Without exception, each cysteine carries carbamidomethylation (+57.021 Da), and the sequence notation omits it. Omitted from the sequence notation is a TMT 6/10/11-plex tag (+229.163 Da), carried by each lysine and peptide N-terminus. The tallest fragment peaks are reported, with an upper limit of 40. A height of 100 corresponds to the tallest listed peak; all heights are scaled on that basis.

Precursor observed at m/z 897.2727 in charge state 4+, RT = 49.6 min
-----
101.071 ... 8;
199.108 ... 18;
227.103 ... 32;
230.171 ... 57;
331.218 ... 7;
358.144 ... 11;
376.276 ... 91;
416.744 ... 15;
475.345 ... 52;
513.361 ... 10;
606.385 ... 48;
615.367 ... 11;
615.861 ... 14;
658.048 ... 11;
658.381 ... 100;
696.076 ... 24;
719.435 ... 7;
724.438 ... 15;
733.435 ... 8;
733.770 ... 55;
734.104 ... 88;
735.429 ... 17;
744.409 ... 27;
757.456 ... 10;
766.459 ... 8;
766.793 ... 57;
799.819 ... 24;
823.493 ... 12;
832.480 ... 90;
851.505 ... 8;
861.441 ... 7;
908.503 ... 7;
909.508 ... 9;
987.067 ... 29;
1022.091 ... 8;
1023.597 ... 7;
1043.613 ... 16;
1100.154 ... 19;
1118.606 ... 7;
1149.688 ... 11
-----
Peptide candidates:
1. TANLDKEVNKGDILVVATGQPEMVK (prob. 99%)
Calculated mass: 3585.0623 Da
Mass error: -0.2 ppm
Backbone bonds with an ion: 14 of 24
Taxon: Mus musculus
Order taken from the database: A2-D5, K6-E7, V8-D12, T18-Q20
Peaks accounted for: imm. Q (101.071), PE-28 internal (199.108), PE internal (227.103), intact tag (230.171), b1 (331.218), PEM internal (358.144), y1 (376.276), y5^2 (416.744), y2 (475.345), y3 (606.385), b7^2 (615.861), b12^3 (658.381), b13^3 (696.076), b14^3 (733.770), b14^3 13C (734.104), y4 (735.429), b5 (744.409), b15^3 (766.793), b16^3 (799.819), b17^3 (823.493), y5 (832.480), b12^2 (987.067), b13^2 (1043.613), b14^2 (1100.154), y8 (1118.606), b15^2 (1149.688)

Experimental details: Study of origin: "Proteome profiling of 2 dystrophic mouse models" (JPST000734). The sample analysed here came from Mus musculus. The sample: strain: C57BL/6 background; material: tibialis anterior muscle; health: mixed: healthy and Duchenne muscular dystrophy models; time: 16 weeks of age; multiplexed genotypes: wild type, mdx, mdx52 (3 mice each); fraction: IEF fraction 69. Digestion of the proteins employed trypsin. These are HCD spectra acquired on Q Exactive.